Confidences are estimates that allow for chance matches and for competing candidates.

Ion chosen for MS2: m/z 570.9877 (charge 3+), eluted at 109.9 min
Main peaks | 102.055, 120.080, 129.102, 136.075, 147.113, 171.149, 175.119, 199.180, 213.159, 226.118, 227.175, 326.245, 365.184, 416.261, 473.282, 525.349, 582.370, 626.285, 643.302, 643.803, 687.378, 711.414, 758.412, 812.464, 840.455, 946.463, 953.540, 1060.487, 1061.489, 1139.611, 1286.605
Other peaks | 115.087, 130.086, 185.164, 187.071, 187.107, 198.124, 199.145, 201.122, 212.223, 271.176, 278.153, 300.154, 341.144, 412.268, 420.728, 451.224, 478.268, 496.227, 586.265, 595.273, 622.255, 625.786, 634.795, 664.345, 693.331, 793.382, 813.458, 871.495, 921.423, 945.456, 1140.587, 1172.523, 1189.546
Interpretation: RVGVLGEELADVGGALR (secure)
Monoisotopic mass: 1709.9424 Da
Matched intensity: 39%
Bond coverage: 11 of 16
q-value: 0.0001
From protein: Scavenger receptor class A member 5 (Scara5, Q8K299)
Residues: 212-228
Precursor neutral mass: 1709.941 Da
Order not shown by the fragments: R1-V4, G14-L16
Marked peaks: imm(E) at 102.055, b2-NH3^2 at 120.080, y1 at 175.119, b4-NH3^2 at 198.124, y2-NH3 at 271.176, int. LGE at 300.154, b4 at 412.268, y4 at 416.261, b8^2 at 420.728, y5 at 473.282, b5 at 525.349, b6 at 582.370, y7 at 687.378, b7 at 711.414, y8 at 758.412, a8 at 812.464, b8 at 840.455, y9 at 871.495, b9 at 953.540, b11 at 1139.611
Likely co-fragmented peptide: LLVVPQDGSHWLSMK (3+, m/z 570.64): y1 at 147.113, b2 at 227.175, y2 at 278.153, b3 at 326.245, y3 at 365.184, y4 at 478.268, y5 at 664.345, y8 at 945.456, y9 at 1060.487

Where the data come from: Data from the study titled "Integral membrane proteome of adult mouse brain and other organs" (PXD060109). Sampled organism(s): Mus musculus. Conditions of this sample: genotype: wild type; material: bladder; extract: integral membrane fraction (carbonate-extracted); time: adult. The peptides result from digestion with trypsin.